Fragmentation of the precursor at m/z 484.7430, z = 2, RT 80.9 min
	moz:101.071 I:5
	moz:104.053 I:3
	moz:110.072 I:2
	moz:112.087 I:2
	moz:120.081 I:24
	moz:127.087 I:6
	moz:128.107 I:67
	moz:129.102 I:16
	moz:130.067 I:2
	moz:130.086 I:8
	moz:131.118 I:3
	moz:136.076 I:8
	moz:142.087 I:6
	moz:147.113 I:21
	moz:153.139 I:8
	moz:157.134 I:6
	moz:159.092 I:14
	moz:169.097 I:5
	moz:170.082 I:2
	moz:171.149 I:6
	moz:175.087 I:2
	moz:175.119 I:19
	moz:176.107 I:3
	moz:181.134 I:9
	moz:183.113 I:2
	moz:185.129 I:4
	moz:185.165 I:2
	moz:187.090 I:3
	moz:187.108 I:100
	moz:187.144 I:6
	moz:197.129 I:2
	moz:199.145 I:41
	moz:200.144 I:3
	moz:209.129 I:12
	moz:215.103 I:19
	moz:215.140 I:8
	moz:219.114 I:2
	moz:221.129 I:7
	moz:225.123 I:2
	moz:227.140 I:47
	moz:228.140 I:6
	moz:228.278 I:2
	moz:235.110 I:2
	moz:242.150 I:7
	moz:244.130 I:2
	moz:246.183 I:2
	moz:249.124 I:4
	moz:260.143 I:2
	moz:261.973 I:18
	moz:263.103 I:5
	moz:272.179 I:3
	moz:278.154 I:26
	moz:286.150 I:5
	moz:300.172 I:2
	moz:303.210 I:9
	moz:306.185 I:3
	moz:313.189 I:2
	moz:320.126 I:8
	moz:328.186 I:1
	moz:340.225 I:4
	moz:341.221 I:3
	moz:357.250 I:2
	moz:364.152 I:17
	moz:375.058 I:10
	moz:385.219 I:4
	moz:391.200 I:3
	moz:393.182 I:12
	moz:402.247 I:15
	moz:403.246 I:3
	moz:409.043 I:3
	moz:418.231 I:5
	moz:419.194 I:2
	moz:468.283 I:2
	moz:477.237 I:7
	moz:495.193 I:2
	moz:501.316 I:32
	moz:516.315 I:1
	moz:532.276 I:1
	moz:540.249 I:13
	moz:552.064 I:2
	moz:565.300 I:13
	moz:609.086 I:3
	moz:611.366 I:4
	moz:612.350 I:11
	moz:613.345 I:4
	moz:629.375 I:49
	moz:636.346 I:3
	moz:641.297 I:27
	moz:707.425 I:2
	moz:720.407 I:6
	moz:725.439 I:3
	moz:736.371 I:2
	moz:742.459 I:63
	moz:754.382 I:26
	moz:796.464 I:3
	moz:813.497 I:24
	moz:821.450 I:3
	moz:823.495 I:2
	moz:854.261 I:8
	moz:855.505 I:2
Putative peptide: DVITFDMK
Conf.: secure, 99%
Precursor error: +3.1 ppm
Share of listed intensity explained: 32%
Backbone bonds with an ion: 6 of 7
Measured neutral mass: 967.471 Da
Order not shown by the fragments: D1-V2
What each peak is: 187.108 (a2), 641.297 (y5), 278.154 (y2), 754.382 (y6), 120.081 (Imm-F), 147.113 (y1), 215.103 (b2), 364.152 (internal TFD), 129.102 (y1-H2O), 540.249 (y4), 393.182 (y3), 130.086 (y1-NH3), 477.237 (internal ITFD), 104.053 (Imm-M), 736.371 (y6-H2O), 260.143 (y2-H2O), 495.193 (internal TFDM), 328.186 (b3)

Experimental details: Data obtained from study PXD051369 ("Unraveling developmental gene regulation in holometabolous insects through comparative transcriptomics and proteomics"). The material is from Bombyx mori. Experimental condition: material: whole animal; time: pupa, day 3 post-pupation; stage: pupa. Digestion of the proteins employed trypsin. Tandem mass spectra were obtained on Orbitrap Exploris 480 by means of HCD fragmentation.